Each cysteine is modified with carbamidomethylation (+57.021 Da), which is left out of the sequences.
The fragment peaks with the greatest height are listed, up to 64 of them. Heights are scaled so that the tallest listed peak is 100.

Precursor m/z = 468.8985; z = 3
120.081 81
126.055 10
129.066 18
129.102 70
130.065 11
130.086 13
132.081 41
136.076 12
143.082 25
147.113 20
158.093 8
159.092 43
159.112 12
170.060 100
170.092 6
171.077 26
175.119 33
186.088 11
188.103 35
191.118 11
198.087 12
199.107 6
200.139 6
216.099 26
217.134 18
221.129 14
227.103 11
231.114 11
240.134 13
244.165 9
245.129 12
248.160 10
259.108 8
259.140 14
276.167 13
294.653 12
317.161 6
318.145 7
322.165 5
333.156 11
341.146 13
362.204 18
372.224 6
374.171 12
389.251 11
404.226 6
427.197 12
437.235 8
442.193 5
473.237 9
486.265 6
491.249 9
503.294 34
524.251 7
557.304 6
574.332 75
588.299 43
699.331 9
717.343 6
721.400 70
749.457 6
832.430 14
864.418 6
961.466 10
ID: WEKPFEPENTK
Posterior probability: 99%
Modified residues: none
Calculated monoisotopic mass: 1403.6721 Da
Bond coverage: 8 of 10
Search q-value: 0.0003
Order taken from the database: W1-K3
Fragment assignments:
120.081	Imm-F
129.102	y1-H2O
130.086	y1-NH3
147.113	y1
159.092	Imm-W
248.160	y2
294.653	y5 2+
341.146	PEN internal
362.204	y3
374.171	PFE internal
427.197	b3-NH3
442.193	PENT internal
473.237	y4-H2O
491.249	y4
524.251	b4-NH3
588.299	y5
699.331	y6-H2O
717.343	y6
864.418	y7
961.466	y8

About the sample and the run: Proteolysis: trypsin. Instrument: Q Exactive (fragmentation by HCD).